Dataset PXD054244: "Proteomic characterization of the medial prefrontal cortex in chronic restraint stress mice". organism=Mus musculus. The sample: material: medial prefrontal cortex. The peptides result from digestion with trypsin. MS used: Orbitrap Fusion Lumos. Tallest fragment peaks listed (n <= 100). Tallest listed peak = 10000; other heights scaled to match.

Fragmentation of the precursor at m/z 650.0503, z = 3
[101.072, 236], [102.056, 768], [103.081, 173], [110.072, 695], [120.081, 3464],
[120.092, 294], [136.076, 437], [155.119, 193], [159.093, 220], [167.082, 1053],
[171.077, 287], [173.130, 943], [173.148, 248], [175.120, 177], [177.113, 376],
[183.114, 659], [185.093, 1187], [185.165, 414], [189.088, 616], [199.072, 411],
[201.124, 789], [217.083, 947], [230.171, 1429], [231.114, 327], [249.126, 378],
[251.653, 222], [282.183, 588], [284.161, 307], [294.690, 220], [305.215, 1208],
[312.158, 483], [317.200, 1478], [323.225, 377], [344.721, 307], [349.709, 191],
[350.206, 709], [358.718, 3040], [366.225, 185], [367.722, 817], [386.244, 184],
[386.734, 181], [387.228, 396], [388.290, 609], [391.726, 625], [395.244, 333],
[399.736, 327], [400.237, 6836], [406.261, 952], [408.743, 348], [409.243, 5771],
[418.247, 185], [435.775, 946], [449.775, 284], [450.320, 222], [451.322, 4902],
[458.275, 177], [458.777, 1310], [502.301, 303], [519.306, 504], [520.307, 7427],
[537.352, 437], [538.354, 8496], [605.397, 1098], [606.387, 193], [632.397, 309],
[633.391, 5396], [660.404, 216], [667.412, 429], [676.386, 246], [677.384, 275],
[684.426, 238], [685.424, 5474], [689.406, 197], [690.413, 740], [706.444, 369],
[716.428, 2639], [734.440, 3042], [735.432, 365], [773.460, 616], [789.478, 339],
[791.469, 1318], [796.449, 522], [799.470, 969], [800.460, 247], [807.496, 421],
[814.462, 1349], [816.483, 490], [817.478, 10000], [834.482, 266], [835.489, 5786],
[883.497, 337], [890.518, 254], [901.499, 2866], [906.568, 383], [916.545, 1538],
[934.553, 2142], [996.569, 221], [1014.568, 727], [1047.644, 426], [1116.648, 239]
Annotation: {"y1+": 451.322, "y2+": 538.354, "y3+": 685.424, "y4+": 814.462, "y5+": 901.499, "b1+": 406.261, "b2+": 520.307, "b3+": 633.391, "b4+": 734.440, "b5+": 835.489, "b6+": 934.553, "b7+": 1047.644, "y3-H2O+": 667.412, "y4-H2O+": 796.449, "y6-H2O+": 996.569, "b2-H2O+": 502.301, "b4-H2O+": 716.428, "b5-H2O+": 817.478, "b6-H2O+": 916.545, "a3+": 605.397, "a4+": 706.444, "a5+": 807.496, "a6+": 906.568, "internal-TV-CO": 173.130, "internal-TV-H2O": 183.114, "internal-SE-CO": 189.088, "internal-SE-H2O": 199.072, "internal-TV": 201.124, "internal-SE": 217.083, "imm(E)": 102.056, "imm(F)": 120.081, "tag ion": 305.215}
Candidate peptides:
- (tmtpro)-TNLTTVLSEFSK(tmtpro) (secure, 99%)
Modifications: a TMTpro tag on the N-terminus and a TMTpro tag on K12
Chemical formula: C75[13C]14H148N16[15N]4O27
Calculated mass: 1947.1174 Da
Error: +6.0 ppm
Cleavages seen: 11 of 11
Taxon: Mus musculus
Measured neutral mass: 1947.129 Da
Stretches of unproven order: none